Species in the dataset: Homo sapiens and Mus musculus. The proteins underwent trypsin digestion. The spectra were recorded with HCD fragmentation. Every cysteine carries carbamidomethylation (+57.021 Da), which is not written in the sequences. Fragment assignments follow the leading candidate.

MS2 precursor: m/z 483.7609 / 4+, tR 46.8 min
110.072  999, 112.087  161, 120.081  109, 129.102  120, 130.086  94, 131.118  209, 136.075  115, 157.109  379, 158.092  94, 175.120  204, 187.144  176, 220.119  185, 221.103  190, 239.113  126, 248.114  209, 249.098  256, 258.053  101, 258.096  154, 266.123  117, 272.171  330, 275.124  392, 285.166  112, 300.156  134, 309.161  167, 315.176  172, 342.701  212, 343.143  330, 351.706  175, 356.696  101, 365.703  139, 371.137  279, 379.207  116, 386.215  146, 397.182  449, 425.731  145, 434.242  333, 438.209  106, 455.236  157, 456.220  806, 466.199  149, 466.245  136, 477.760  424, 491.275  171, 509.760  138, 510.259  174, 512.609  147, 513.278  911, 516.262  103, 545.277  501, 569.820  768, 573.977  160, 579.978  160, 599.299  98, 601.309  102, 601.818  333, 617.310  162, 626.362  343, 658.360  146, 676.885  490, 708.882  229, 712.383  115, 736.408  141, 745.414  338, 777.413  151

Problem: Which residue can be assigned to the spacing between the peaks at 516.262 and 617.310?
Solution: With a residue mass of 101.048, threonine (T) matches the gap of 101.048.

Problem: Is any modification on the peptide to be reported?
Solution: Yes, list oxidation on M15.

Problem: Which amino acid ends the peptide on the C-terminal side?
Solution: It is arginine (R).

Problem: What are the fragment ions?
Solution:
175.12,y1
466.25,y8(2+)
509.76,y9(2+)
545.28,y10(2+)
601.82,y11(2+)
658.36,y12(2+)
708.88,y13(2+)
777.41,y14(2+)
379.21,b3
516.26,b4
617.31,b5
309.16,b5(2+)
365.70,b6(2+)
157.11,y1-H2O
158.09,y1-NH3
315.18,y3-CH4SO
434.24,y8-CH4SO(2+)
477.76,y9-CH4SO(2+)
513.28,y10-CH4SO(2+)
569.82,y11-CH4SO(2+)
626.36,y12-CH4SO(2+)
676.89,y13-CH4SO(2+)
745.41,y14-CH4SO(2+)
599.30,b5-H2O
300.16,b5-H2O(2+)
712.38,b6-H2O
356.70,b6-H2O(2+)
110.07,imm H
112.09,imm R-NH3
510.26,y9(2+)+i

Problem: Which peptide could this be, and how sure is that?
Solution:
  IQHHTLLASPVRAEM(ox)GR: confident, 99%

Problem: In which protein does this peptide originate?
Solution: Alpha-2-macroglobulin (A2M, Q7SIH1, Bos taurus), residues 699 to 715.

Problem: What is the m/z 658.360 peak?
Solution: Identity of m/z 658.360: y12(2+) - the last 12 residues (LLASPVRAEMGR), charge 2+.

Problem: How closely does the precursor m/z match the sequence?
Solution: Expected m/z 483.7613; deviation -0.8 ppm.